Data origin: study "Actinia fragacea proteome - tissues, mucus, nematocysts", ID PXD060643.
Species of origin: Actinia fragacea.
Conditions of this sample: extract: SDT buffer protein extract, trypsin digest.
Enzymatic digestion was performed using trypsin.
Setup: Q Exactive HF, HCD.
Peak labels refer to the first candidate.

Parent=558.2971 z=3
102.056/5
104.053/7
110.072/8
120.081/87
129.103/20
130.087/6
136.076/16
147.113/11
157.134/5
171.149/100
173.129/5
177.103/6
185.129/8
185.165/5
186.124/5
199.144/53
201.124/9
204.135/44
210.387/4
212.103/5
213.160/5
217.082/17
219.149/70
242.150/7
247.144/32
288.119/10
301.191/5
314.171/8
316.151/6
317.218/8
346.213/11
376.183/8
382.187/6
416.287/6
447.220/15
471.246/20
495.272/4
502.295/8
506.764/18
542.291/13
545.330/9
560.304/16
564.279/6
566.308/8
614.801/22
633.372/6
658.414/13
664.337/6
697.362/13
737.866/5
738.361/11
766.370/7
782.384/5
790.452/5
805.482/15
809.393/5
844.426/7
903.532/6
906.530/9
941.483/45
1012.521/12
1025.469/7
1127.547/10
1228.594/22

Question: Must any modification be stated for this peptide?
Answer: None.

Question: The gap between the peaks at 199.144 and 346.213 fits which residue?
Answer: Peak-to-peak difference 147.069; matches phenylalanine (F), residue mass 147.068.

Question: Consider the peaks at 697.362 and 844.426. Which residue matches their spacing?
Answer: Gap of 147.064 observed, consistent with residue mass 147.068 for phenylalanine (F).

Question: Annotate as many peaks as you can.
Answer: [(110.072, "imm. H"), (120.081, "imm. F"), (129.103, "y1-H2O"), (130.087, "y1-NH3"), (147.113, "y1"), (157.134, "int LA-CO"), (171.149, "a2"), (173.129, "int VT-CO"), (185.129, "int LA"), (186.124, "y2-H2O"), (199.144, "b2"), (201.124, "int VT"), (204.135, "y2"), (217.082, "int TD"), (219.149, "int VF-CO"), (242.150, "int LAG"), (247.144, "int VF"), (288.119, "int TDA"), (316.151, "int VTD"), (346.213, "b3"), (376.183, "y4"), (382.187, "int PFH"), (447.220, "y5"), (471.246, "y9++"), (495.272, "int PFHL"), (506.764, "y10++"), (542.291, "y6-H2O"), (560.304, "y6"), (564.279, "y11++"), (566.308, "int PFHLA"), (614.801, "y12++"), (664.337, "y13++"), (697.362, "y7"), (737.866, "y14++"), (844.426, "y8"), (941.483, "y9"), (1012.521, "y10"), (1127.547, "y11"), (1228.594, "y12")]

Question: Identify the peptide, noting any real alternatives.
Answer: VVFVTDAPFHLAGDGK, probability 99%

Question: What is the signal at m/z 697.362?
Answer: The m/z 697.362 peak is y7, meaning the last 7 residues (HLAGDGK), charge 1+.